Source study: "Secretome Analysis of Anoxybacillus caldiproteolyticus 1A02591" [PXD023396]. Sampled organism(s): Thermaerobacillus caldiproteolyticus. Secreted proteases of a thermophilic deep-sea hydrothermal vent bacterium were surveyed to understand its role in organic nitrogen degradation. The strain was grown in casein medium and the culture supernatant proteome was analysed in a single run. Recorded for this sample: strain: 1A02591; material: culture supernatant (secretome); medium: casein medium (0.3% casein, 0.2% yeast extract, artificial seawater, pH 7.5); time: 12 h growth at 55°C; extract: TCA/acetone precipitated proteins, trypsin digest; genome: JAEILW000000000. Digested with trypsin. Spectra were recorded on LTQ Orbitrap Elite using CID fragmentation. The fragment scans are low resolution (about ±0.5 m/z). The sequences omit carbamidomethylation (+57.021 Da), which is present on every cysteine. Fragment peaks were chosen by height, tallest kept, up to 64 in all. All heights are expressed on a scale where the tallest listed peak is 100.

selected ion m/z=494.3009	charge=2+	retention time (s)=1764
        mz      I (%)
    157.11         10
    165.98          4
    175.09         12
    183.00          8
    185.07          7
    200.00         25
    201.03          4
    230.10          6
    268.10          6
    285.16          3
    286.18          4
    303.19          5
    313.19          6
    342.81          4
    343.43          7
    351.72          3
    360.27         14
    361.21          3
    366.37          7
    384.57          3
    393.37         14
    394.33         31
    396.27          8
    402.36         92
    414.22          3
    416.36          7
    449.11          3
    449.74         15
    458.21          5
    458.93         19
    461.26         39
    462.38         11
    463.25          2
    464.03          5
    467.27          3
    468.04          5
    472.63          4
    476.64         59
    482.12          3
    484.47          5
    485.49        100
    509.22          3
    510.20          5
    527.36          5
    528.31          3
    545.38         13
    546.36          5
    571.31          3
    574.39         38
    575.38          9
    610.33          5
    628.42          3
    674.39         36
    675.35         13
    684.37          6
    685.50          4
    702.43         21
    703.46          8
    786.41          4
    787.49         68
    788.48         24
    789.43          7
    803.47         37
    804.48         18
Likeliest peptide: ALTQLTGKR, 99%
Modifications: none | Chemical formula: C42H78N14O13 | Intensity explained: 58% | Bond coverage: 8 of 8 | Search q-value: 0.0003 | From protein: Small ribosomal subunit protein uS3 (rpsC, A0A7V9Z9Y4) | Protein positions: 89-97 | Taxon: Thermaerobacillus caldiproteolyticus
Peaks accounted for: 175.09: y1 | 303.19: y2 | 360.27: y3 | 461.26: y4 | 574.39: y5 | 702.43: y6 | 351.72: y6^2 | 803.47: y7 | 402.36: y7^2 | 458.93: y8^2 | 185.07: b2 | 414.22: b4 | 527.36: b5 | 628.42: b6 | 285.16: y2-18 | 684.37: y6-18 | 786.41: y7-17 | 393.37: y7-18^2 | 449.74: y8-18^2 | 268.10: b3-18 | 396.27: b4-18 | 509.22: b5-18 | 510.20: b5-17 | 610.33: b6-18 | 157.11: a2 or y1-18 | 485.49: precursor-18^2 | 361.21: y3 isotope | 462.38: y4 isotope | 575.38: y5 isotope | 703.46: y6 isotope | 804.48: y7 isotope